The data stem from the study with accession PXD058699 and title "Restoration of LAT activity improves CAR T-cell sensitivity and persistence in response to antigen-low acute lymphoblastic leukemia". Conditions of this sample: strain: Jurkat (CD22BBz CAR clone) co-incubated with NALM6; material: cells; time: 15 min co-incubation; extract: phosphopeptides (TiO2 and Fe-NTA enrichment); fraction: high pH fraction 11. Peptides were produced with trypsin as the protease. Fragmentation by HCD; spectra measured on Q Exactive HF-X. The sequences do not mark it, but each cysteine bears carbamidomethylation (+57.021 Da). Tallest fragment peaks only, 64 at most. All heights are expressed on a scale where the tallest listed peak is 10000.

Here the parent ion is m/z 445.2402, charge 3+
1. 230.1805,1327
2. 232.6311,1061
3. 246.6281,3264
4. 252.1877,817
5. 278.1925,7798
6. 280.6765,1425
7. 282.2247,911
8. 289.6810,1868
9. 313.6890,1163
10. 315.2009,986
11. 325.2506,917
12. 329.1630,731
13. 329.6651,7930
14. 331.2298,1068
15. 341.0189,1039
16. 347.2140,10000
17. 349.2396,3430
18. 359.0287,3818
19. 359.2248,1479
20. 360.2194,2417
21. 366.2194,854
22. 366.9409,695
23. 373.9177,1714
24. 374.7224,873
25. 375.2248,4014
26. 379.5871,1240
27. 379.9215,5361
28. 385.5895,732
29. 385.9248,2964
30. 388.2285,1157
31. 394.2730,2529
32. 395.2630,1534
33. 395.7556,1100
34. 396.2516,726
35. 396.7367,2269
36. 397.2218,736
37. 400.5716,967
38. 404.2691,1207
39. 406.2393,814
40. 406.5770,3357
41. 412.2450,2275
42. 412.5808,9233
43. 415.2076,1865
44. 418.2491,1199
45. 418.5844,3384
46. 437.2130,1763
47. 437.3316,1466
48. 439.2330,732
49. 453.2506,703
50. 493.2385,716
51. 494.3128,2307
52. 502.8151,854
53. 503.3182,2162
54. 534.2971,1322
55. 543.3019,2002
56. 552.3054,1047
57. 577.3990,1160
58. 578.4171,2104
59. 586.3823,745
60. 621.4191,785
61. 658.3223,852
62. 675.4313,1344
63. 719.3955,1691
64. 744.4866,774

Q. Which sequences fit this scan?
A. R(+6)R(+6)S(ph)PS(ph)PK(+4)PTK(+4), probability 99%

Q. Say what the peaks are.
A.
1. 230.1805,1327 unknown
2. 232.6311,1061 unknown
3. 246.6281,3264 b3²⁺
4. 252.1877,817 y2
5. 278.1925,7798 unknown
6. 280.6765,1425 unknown
7. 282.2247,911 unknown
8. 289.6810,1868 unknown
9. 313.6890,1163 unknown
10. 315.2009,986 unknown
11. 325.2506,917 b2
12. 329.1630,731 unknown
13. 329.6651,7930 b5-H3PO4²⁺
14. 331.2298,1068 y3-H2O
15. 341.0189,1039 unknown
16. 347.2140,10000 unknown
17. 349.2396,3430 y3
18. 359.0287,3818 unknown
19. 359.2248,1479 unknown
20. 360.2194,2417 unknown
21. 366.2194,854 unknown
22. 366.9409,695 unknown
23. 373.9177,1714 unknown
24. 374.7224,873 unknown
25. 375.2248,4014 unknown
26. 379.5871,1240 unknown
27. 379.9215,5361 unknown
28. 385.5895,732 unknown
29. 385.9248,2964 unknown
30. 388.2285,1157 unknown
31. 394.2730,2529 b3-H3PO4
32. 395.2630,1534 unknown
33. 395.7556,1100 unknown
34. 396.2516,726 unknown
35. 396.7367,2269 unknown
36. 397.2218,736 unknown
37. 400.5716,967 unknown
38. 404.2691,1207 unknown
39. 406.2393,814 unknown
40. 406.5770,3357 unknown
41. 412.2450,2275 unknown
42. 412.5808,9233 p-H3PO4³⁺
43. 415.2076,1865 unknown
44. 418.2491,1199 unknown
45. 418.5844,3384 unknown
46. 437.2130,1763 unknown
47. 437.3316,1466 unknown
48. 439.2330,732 p-H2O³⁺
49. 453.2506,703 unknown
50. 493.2385,716 b7²⁺
51. 494.3128,2307 unknown
52. 502.8151,854 unknown
53. 503.3182,2162 unknown
54. 534.2971,1322 unknown
55. 543.3019,2002 b9-H3PO4²⁺
56. 552.3054,1047 unknown
57. 577.3990,1160 unknown
58. 578.4171,2104 y5
59. 586.3823,745 unknown
60. 621.4191,785 unknown
61. 658.3223,852 b5-H3PO4
62. 675.4313,1344 unknown
63. 719.3955,1691 unknown
64. 744.4866,774 y7-H3PO4

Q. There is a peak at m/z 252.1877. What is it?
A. You are looking at y2 at m/z 252.1877, which corresponds to the last 2 residues (TK), charge 1+.

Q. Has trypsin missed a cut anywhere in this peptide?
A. None.

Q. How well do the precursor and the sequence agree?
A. Since the calculated m/z is 445.2392, the error works out to +2.2 ppm.

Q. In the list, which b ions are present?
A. b2, b3 and b7.